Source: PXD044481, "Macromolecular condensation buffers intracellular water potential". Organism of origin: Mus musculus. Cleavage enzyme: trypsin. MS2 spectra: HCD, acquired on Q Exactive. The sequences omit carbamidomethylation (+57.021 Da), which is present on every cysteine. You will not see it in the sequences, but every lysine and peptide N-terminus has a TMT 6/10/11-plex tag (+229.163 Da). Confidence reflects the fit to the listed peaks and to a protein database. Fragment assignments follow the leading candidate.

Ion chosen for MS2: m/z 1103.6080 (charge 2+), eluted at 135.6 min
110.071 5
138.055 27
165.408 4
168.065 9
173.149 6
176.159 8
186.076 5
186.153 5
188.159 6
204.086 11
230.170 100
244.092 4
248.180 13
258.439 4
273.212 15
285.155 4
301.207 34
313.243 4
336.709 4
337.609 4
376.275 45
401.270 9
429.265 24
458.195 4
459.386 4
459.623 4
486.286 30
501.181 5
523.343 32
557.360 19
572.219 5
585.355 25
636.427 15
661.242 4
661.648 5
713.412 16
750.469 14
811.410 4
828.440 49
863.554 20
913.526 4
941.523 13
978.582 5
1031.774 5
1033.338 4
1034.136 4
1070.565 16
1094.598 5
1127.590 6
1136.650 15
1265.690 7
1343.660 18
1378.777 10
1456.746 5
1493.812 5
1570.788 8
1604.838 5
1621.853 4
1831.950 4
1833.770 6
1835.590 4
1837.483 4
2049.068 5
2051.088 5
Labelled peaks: cleaved tag 230.170, int QD 244.092, a1 273.212, int QGV 285.155, b1 301.207, y1 376.275, a2 401.270, b2 429.265, b3 486.286, y2 523.343, a4 557.360, b4 585.355, y3 636.427, b5 713.412, y4 750.469, b6-NH3 811.410, b6 828.440, y5 863.554, a7 913.526, b7 941.523, y6 978.582, b8 1070.565, precursor-H2O^2 1094.598, b9 1127.590, y8 1136.650, y9 1265.690, b11 1343.660, y10 1378.777, b12 1456.746, y11 1493.812, b13 1570.788, y12-NH3 1604.838, y12 1621.853
Potential peptides:
1. AQGVQDLEGTDLNLFK, 99%
Molecular formula: C92[13C]8H162N22[15N]2O31 | Precursor error: -1.5 ppm | Matched intensity: 76% | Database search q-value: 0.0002 | From protein: Proheparin-binding EGF-like growth factor (Hbegf, Q06186) | Protein positions: 58-73 | Measured neutral mass: 2205.201 Da